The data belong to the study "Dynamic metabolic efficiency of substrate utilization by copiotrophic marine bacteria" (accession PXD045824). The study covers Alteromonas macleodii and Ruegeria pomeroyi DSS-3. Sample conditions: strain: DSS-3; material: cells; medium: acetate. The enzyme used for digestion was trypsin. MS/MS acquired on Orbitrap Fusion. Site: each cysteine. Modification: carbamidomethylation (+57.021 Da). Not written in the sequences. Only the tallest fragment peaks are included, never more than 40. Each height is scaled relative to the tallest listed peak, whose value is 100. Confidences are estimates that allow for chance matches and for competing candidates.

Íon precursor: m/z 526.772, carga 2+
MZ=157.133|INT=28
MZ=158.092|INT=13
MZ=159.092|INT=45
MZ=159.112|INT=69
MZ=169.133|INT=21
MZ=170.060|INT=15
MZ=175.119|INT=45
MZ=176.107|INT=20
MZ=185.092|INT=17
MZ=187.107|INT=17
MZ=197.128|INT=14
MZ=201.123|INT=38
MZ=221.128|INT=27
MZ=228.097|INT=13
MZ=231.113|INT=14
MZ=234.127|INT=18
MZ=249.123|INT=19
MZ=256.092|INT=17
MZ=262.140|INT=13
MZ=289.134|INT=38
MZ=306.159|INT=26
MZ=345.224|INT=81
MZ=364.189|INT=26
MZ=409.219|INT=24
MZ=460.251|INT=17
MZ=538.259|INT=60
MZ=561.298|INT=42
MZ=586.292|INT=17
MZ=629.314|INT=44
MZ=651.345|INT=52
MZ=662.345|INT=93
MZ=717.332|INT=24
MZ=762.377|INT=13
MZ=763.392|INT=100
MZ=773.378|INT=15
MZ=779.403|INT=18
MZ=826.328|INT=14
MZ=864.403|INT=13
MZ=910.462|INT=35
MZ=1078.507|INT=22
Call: AAFTTTDGLR (confidence 99%)
Mods: none
Theoretical neutral mass: 1051.5298 Da
Matched intensity: 35%
Bond coverage: 7 of 9
Protein match: Hydrolase, alpha/beta fold family (SPOA0436, Q5LKE5)
Species: Ruegeria pomeroyi
Precursor neutral mass: 1051.529 Da
Order taken from the database: G8-L9
Annotation:
mz,ion
763.392,y7
662.345,y6
345.224,y3
175.119,y1
561.298,y5
910.462,y8
460.251,y4
158.092,y1-NH3
Likely also present: DGTQIESFR (2+), giving y3 409.219, y4 538.259, y5 651.345, y6 779.403